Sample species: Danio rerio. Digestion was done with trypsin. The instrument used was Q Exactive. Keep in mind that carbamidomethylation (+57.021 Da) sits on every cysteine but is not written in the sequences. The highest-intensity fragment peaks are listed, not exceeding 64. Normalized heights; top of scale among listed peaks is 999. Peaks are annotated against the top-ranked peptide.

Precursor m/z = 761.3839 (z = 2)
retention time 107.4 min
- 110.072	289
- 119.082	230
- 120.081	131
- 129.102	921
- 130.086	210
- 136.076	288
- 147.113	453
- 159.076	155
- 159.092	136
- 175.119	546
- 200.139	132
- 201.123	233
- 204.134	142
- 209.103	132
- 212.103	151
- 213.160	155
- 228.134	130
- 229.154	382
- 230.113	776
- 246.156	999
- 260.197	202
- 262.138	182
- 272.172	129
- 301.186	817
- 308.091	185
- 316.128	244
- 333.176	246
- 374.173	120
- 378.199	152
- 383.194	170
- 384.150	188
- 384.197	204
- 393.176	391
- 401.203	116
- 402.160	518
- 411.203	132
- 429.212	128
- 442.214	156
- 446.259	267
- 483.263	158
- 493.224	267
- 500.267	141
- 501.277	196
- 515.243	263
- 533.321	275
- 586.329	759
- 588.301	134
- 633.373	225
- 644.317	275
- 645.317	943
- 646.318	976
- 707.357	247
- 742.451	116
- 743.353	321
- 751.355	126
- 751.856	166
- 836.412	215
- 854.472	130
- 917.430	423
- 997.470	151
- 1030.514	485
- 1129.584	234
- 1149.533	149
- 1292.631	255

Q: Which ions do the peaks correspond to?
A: 136.076 Y immonium, 175.119 y1, 212.103 b2-H2O, 230.113 b2, 393.176 b3, 586.329 y5, 588.301 b5-NH3, 917.430 y8, 1030.514 y9, 1129.584 y10

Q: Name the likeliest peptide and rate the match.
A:
  TQYVISEDPKADR: very high

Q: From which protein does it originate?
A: Vitellogenin 2 (vtg2, Q1MTC4), residues 164 to 176.

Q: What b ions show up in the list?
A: b2 and b3.